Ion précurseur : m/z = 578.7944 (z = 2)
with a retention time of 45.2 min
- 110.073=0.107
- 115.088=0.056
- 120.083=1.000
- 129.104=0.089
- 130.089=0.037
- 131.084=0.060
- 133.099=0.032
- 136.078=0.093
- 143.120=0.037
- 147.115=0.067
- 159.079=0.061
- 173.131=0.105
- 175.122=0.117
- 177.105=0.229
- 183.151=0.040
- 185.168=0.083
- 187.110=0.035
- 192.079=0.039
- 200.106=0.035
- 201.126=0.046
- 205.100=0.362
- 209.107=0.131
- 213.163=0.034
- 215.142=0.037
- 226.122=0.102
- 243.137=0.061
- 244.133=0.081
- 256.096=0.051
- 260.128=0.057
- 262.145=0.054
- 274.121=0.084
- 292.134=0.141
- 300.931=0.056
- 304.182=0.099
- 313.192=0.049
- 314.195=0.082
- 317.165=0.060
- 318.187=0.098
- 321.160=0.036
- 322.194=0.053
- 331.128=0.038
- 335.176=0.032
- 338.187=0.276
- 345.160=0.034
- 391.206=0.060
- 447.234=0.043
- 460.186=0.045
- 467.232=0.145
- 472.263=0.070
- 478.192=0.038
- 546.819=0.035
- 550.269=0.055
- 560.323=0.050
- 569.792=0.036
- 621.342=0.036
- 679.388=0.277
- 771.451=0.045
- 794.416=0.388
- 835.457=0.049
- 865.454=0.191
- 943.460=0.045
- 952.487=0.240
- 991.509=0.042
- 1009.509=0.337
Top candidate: FGSADVLEYR
Confidence in the match: 0.99
Other possibilities: none
PTMs: none
Monoisotopic mass: 1155.5560 Da
Mass error: +15.7 ppm
Backbone bonds with an ion: 8 of 9
From protein: Quinone oxidoreductase (BTBSAS_160049, A0A1D2L2M9)
Protein positions: 9-18
Protein's organism: Brochothrix thermosphacta
Observed mass: 1155.574 Da
Order not shown by the fragments: V6-L7
Fragment assignments: 120.083 -> Imm-F, 131.084 -> SA-CO internal, 136.078 -> Imm-Y, 159.079 -> SA internal, 175.122 -> y1, 177.105 -> a2, 185.168 -> VL-CO internal, 205.100 -> b2, 213.163 -> VL internal, 215.142 -> LE-CO internal, 243.137 -> LE internal, 274.121 -> b3-H2O, 292.134 -> b3, 321.160 -> y2-NH3, 331.128 -> GSAD internal, 338.187 -> y2, 345.160 -> b4-H2O, 460.186 -> b5-H2O, 467.232 -> y3, 569.792 -> p-H2O++, 679.388 -> y5, 794.416 -> y6, 865.454 -> y7, 952.487 -> y8, 1009.509 -> y9

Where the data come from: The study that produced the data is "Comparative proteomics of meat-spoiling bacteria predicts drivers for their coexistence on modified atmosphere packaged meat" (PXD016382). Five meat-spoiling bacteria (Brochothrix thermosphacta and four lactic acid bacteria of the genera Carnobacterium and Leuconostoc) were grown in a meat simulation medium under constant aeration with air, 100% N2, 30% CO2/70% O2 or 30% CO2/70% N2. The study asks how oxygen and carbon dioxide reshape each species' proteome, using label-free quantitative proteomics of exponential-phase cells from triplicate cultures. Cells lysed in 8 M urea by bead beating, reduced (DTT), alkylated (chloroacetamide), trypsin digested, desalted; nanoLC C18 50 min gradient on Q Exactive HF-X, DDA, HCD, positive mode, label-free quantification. Sample conditions: material: bacterial cells; medium: meat simulation medium; time: exponential growth phase. Protein digestion was performed with trypsin. MS2 spectra: HCD, acquired on Q Exactive HF-X.